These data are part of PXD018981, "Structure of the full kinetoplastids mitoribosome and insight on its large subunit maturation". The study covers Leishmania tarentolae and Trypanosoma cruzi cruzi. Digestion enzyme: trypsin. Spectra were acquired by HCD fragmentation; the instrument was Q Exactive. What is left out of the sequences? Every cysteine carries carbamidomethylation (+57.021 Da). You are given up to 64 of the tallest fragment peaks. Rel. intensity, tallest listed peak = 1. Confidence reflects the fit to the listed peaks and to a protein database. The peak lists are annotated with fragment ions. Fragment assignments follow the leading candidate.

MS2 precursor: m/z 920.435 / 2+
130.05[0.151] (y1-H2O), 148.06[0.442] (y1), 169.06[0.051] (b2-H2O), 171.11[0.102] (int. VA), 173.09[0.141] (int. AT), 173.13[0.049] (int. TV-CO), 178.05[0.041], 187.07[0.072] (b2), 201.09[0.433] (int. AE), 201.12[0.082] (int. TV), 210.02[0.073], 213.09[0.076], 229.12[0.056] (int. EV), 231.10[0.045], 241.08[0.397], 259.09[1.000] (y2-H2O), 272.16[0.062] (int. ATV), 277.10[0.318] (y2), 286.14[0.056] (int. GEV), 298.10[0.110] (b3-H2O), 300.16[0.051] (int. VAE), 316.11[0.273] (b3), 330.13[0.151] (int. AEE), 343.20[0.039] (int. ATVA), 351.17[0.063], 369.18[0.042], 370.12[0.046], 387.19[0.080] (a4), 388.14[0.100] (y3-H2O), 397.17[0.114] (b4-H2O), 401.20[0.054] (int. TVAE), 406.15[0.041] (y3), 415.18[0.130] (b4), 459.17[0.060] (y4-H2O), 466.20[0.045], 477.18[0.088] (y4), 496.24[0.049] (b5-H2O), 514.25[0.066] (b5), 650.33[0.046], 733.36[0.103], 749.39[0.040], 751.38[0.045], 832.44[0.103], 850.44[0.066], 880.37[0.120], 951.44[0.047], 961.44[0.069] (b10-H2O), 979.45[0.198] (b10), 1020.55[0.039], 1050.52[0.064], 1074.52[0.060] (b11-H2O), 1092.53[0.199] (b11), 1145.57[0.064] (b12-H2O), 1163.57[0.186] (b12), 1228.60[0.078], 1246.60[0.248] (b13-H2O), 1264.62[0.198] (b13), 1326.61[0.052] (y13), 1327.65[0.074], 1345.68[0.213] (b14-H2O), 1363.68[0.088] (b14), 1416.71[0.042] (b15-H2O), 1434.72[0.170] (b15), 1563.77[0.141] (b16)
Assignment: EGEVVGGDHVLATVAEEE
Assignment confidence: 99%
Alternatives: n/a
Calculated monoisotopic mass: 1838.8534 Da
Intensity explained: 79%
Backbone bonds with an ion: 12 of 17
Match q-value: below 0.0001
Taxon: Leishmania tarentolae
Neutral mass: 1838.855 Da
Order taken from the database: E1-G2, G6-V10